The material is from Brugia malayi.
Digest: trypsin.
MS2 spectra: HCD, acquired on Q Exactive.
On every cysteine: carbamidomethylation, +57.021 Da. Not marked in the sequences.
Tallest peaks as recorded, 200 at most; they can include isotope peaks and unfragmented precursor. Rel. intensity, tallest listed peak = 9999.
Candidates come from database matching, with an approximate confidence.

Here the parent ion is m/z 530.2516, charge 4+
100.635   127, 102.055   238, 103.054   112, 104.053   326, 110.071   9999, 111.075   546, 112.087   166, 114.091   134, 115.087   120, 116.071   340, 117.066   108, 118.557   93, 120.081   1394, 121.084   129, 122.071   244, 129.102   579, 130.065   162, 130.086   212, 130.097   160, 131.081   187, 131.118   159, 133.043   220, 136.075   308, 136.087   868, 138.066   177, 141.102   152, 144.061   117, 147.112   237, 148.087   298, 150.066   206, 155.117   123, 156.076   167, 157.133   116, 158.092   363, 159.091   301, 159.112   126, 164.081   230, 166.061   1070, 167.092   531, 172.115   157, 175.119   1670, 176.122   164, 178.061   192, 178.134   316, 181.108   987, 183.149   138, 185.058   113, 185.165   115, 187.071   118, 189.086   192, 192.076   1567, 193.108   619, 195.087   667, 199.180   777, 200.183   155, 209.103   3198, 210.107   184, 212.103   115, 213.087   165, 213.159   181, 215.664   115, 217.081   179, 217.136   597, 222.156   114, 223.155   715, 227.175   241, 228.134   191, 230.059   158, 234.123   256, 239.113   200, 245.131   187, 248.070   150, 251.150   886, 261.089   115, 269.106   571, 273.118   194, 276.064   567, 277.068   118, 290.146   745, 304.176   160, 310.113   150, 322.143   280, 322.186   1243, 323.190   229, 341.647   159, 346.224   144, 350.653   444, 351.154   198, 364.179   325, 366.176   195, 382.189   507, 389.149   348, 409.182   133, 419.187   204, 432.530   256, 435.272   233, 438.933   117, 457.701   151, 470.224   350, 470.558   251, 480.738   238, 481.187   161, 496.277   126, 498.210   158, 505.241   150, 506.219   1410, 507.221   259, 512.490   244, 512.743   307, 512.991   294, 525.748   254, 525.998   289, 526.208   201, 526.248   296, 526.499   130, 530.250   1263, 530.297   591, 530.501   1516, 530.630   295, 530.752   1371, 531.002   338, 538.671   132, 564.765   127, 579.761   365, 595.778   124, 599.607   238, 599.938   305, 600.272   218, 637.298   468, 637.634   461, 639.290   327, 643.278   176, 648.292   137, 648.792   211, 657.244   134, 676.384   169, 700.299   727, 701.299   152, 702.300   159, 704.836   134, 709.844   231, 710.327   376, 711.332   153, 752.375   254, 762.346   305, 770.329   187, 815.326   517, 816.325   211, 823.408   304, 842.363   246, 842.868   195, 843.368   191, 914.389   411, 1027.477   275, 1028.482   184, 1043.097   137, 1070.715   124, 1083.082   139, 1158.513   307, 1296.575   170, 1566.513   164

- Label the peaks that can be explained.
  175.119	y1 +R
290.146	y2 +D
419.187	y3 +E
506.219	y4 +S
643.278	y5 +H
322.143	y5(2+)
700.299	y6 +G
350.653	y6(2+)
815.326	y7 +D
914.389	y8 +V
457.701	y8(2+)
1027.477	y9 +L
1158.513	y10 +M
579.761	y10(2+)
648.292	y11(2+) +H
432.530	y11(3+)
704.836	y12(2+) +I
470.224	y12(3+)
762.346	y13(2+) +D
842.363	y14(2+) +C
599.607	y15(3+) +I
637.298	y16(3+) +L
512.490	y17(4+) +H
209.103	b2 +AH
322.186	b3 +L
435.272	b4 +I
710.327	b6 +CD
823.408	b7 +I
480.738	b8(2+) +H
709.844	b12(2+)
158.092	y1-NH3
273.118	y2-NH3
341.647	y6-H2O(2+)
505.241	y9-H2O(2+)
639.290	y11-H2O(2+)
304.176	b3-H2O
181.108	a2
525.748	precursor-H2O(4+)
525.998	precursor-NH3(4+)
530.250	precursor(4+)
167.092	internal GH-CO
185.165	internal LV-CO
189.086	internal SE-CO
195.087	internal GH
199.180	internal LI-CO
213.159	internal LV
217.081	internal SE
217.136	internal ML-CO
223.155	internal HL-CO
227.175	internal LI
245.131	internal ML
248.070	internal CD-CO
251.150	internal HL
269.106	internal HM
276.064	internal CD
310.113	internal DGH
366.176	internal DIH
382.189	internal IHM
389.149	internal ICD
409.182	internal VDGH
526.208	internal CDIH
102.055	imm(E)
104.053	imm(M)
110.071	imm(H)
112.087	imm(R-NH3)
133.043	imm(C(cam))
111.075	imm(H) iso1
176.122	y1 iso1
200.183	internal LI-CO iso1
210.107	b2 iso1
277.068	internal CD iso1
323.190	b3 iso1
351.154	y6(2+) iso1
470.558	y12(3+) iso1
507.221	y4 iso1
512.743	y17(4+) iso1
512.991	y17(4+) iso2
526.248	precursor-NH3(4+) iso1
526.499	precursor-NH3(4+) iso2
530.501	precursor(4+) iso1
530.752	precursor(4+) iso2
531.002	precursor(4+) iso3
599.938	y15(3+) iso1
600.272	y15(3+) iso2
637.634	y16(3+) iso1
648.792	y11(2+) iso1
701.299	y6 iso1
711.332	b6 iso1
816.325	y7 iso1
842.868	y14(2+) iso1
843.368	y14(2+) iso2
1028.482	y9 iso1

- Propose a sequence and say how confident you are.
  {"AHLICDIHMLVDGHSEDR": "99%"}